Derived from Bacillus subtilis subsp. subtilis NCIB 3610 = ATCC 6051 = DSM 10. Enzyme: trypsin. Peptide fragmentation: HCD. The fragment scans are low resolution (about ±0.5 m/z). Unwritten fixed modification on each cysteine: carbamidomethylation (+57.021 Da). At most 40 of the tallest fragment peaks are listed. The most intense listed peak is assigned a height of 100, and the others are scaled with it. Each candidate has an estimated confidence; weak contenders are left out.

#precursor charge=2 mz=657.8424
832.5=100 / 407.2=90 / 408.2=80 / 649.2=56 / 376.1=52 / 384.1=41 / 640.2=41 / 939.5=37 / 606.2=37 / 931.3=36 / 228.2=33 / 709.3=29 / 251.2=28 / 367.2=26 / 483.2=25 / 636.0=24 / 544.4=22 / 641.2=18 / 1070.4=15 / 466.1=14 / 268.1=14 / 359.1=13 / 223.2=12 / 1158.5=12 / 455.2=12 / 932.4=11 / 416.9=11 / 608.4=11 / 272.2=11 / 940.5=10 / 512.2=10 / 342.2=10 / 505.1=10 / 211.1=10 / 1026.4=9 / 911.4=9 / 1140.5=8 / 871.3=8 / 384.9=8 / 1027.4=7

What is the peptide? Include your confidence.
{"VQRVPETESGGR": "confident, 99%"}

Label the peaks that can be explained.
211.1 = b2-NH3, 228.2 = b2, 272.2 = y3-NH3, 359.1 = y4-NH3 or y7-H2O²⁺, 367.2 = b3-NH3, 376.1 = y4, 384.1 = b3, 416.9 = y8²⁺, 455.2 = a4, 466.1 = b4-NH3 or y9²⁺, 483.2 = b4, 505.1 = y5, 544.4 = y10²⁺, 606.2 = y6, 608.4 = y11²⁺, 649.2 = p-H2O²⁺, 709.3 = b6, 832.5 = y8, 931.3 = y9, 932.4 = y9 isotope, 939.5 = b8, 940.5 = b8 isotope, 1026.4 = b9, 1027.4 = b9 isotope, 1070.4 = y10-NH3, 1140.5 = b11